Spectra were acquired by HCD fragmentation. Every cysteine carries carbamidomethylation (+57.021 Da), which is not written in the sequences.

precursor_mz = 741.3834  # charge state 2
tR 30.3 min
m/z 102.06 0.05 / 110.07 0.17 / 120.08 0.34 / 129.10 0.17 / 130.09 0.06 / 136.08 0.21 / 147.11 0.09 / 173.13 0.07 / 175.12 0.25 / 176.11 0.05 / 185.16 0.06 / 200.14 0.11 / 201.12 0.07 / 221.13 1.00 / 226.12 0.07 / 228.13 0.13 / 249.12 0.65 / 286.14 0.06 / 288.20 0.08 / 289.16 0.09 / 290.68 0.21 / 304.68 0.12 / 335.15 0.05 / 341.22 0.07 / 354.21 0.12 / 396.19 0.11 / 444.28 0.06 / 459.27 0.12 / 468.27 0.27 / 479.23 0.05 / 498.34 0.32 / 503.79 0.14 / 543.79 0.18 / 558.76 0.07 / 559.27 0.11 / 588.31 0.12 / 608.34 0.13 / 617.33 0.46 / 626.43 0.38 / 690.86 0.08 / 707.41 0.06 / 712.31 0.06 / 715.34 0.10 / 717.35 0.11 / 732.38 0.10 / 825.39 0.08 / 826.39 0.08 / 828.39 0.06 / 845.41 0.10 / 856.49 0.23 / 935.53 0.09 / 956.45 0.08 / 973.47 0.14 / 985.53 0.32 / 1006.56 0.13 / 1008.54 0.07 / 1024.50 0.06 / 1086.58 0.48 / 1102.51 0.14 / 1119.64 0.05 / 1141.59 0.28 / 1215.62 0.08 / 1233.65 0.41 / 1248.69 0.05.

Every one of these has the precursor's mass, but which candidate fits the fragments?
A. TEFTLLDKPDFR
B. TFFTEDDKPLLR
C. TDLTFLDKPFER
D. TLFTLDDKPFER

Final answer: B, TFFTEDDKPLLR. Matched b and y fragment ions: 2 for A, 13 for B, 2 for C and 2 for D.

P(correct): 99%
Matched peaks:
221.13 → a2
249.12 → b2
1086.58 → y9
617.33 → y10^2
1233.65 → y10
626.43 → y5
120.08 → immonium F
985.53 → y8
498.34 → y4
175.12 → y1
856.49 → y7
543.79 → y9^2
396.19 → b3
732.38 → precursor-18^2
690.86 → y11^2
288.20 → y2
102.06 → immonium E
479.23 → b4-18